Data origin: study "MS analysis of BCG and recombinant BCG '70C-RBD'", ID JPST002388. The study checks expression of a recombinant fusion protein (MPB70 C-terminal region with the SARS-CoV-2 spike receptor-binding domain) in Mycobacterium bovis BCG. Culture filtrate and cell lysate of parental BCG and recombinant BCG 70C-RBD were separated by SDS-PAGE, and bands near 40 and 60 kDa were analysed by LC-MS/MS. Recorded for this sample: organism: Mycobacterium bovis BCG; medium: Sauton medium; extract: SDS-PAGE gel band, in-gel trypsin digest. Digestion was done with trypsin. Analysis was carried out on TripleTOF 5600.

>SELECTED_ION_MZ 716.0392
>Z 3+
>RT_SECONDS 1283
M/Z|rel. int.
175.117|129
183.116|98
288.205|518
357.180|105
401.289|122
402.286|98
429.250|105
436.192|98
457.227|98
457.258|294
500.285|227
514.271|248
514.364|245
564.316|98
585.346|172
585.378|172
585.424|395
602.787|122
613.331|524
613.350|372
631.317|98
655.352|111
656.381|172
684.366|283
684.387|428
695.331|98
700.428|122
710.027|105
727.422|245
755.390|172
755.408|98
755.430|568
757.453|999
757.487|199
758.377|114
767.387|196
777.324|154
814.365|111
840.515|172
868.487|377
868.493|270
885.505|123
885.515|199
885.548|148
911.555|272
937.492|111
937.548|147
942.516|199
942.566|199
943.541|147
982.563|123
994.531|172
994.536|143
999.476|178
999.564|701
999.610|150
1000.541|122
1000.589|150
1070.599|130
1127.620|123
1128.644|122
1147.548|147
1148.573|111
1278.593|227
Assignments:
757.453 → y7
999.564 → y10
288.205 → y2
684.387 → b8
585.424 → y5
868.487 → y8-NH3
613.350 → b7
457.258 → b5
868.493 → b10
514.271 → b6
514.364 → y4
727.422 → a9
500.285 → y10++
1278.593 → y13
885.515 → y8
942.516 → y9
767.387 → y16++
585.346 → a7
656.381 → a8
840.515 → a10
1147.548 → b13
1070.599 → y11
175.117 → y1
982.563 → y10-NH3
1127.620 → y12
401.289 → y3
602.787 → b14++
700.428 → y6
758.377 → y16-H2O++
357.180 → internal GDAL
429.250 → a5
710.027 → parent-H2O+++
564.316 → y12++
631.317 → b15++
695.331 → b16++
755.408 → b9
Call: RGSGVGVAALC[+47.9847]GAGGQGDALILR
Confidence: 0.90
Not ruled out: nothing close
Order not shown by the fragments: R1-V5